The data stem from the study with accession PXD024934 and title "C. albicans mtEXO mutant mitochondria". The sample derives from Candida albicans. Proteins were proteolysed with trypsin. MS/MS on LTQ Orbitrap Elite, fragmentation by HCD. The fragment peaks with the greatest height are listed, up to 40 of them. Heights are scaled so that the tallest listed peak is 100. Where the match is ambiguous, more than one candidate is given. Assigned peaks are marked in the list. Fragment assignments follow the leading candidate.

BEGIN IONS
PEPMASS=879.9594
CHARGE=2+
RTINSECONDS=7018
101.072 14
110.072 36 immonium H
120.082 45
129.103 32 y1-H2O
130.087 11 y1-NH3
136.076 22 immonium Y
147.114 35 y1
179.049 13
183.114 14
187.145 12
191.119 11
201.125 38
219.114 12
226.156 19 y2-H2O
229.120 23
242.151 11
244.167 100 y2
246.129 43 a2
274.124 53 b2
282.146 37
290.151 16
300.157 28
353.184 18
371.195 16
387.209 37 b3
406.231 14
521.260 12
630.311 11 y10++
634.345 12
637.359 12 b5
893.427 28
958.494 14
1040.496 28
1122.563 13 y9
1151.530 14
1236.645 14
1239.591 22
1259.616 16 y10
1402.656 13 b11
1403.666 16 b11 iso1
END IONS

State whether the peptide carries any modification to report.
Yes, this peptide has carbamidomethylation on C1.

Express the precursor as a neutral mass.
Subtract 1.00728 from the m/z and multiply the result by 2: 1757.904 Da.

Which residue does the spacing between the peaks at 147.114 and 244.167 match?
The spacing of 97.053 matches proline (P), whose residue mass is 97.053.

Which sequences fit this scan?
  C(cam)LILHYDMLNELPK 90%